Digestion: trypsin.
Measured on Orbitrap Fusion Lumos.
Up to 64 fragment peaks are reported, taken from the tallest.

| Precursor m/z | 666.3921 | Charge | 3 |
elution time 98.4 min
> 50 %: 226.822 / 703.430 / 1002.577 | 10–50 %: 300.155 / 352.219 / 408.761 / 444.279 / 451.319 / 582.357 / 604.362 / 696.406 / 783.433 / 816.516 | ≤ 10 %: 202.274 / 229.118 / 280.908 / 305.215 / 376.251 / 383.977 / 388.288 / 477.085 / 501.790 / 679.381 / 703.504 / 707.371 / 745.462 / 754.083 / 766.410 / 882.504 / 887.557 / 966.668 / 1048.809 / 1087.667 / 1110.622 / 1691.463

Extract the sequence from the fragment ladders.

The neutral mass is 1996.154 Da for the 3+ precursor at m/z 666.3921.

Beginning at water plus a proton (19.018), read the y ions from the C-terminus:
y1 451.319: +432.301 = K(+304.21)
y2 582.357: +131.038 = M
y3 696.406: +114.049 = N
y4 783.433: +87.027 = S
y5 882.504: +99.071 = V
y7 1110.622: +228.118 = a gap that fits D + L/I, or E + V (order open)
The whole peptide (MH+) lies 886.54 above the last y ion, matching an unassigned stretch

b ions: N-terminus first, starting mass one proton (1.007):
b1 376.251: +375.244 = A with the terminal +304.21
b3 604.362: +228.111 = a gap that fits D + L/I, or E + V, or M + P (order open)
b4 703.430: +99.068 = V
b5 816.516: +113.086 = L/I
b6 887.557: +71.041 = A
b7 1002.577: +115.020 = D

b 1002.577 plus y 882.504 differs from the neutral mass plus two protons by 113.09 = L/I

Partial sequence: (tmtpro)-A[228.111 Da]VLADLVSNMK(tmtpro). Read L as L or I.

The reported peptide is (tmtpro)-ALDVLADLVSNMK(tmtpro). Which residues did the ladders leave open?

228.111 = LD (calculated 228.111)
Calculated mass 1996.152 Da; observed 1996.154 Da.

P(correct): 99%
Ions assigned: 451.319 (y1+), 582.357 (y2+), 696.406 (y3+), 783.433 (y4+), 882.504 (y5+), 1110.622 (y7+), 376.251 (b1+), 604.362 (b3+), 703.430 (b4+), 816.516 (b5+), 887.557 (b6+), 1002.577 (b7+), 679.381 (y3-NH3+), 766.410 (y4-NH3+), 229.118 (internal LD), 300.155 (internal LAD), 305.215 (cleaved tag)